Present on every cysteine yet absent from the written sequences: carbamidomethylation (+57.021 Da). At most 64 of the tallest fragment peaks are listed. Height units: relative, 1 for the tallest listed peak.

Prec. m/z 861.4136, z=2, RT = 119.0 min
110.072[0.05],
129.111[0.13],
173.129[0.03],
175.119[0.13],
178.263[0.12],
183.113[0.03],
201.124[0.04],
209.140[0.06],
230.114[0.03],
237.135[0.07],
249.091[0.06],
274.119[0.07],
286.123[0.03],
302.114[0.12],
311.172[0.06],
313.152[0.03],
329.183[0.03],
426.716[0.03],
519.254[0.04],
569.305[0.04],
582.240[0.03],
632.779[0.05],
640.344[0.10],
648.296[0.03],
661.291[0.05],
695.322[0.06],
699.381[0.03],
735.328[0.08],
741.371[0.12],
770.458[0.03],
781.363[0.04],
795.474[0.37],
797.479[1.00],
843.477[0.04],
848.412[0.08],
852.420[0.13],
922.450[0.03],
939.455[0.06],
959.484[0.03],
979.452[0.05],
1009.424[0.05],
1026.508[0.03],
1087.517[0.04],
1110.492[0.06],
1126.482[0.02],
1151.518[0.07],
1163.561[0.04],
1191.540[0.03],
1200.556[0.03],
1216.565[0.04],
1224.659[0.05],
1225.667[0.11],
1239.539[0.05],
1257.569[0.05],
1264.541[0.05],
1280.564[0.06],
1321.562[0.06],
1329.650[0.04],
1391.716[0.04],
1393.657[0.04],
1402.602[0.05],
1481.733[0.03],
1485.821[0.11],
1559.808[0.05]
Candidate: VTQLENDQVLM(ox)EMR
Certainty: moderate, 65%
Lower-ranked matches: VTQLENDQVLMEM(ox)R (very weak, 35%)
The doubt is over which residue is modified.
Organism: Rhizobium etli
Peak assignments for the first candidate:
175.119 → y1
1151.518 → y9
1280.564 → y10
311.172 → b3-H2O
695.322 → y5
1393.657 → y11
1087.517 → y9-CH4SO
1329.650 → y11-CH4SO
201.124 → b2
1216.565 → y10-CH4SO
183.113 → b2-H2O
582.240 → y4
173.129 → a2
329.183 → b3
922.450 → y7

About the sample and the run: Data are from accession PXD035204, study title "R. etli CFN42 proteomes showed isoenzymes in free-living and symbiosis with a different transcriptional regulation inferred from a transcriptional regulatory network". organism=Rhizobium etli CFN 42. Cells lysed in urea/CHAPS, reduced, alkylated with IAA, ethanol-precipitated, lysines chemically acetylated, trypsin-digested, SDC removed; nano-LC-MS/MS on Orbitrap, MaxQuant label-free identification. The sample: strain: CFN42; material: free-living cells; setting: free-living culture; time: 6 h growth; medium: minimal medium with ammonium chloride and succinate. The enzyme used for digestion was trypsin. Instrument used: LTQ. Fragmentation used: HCD.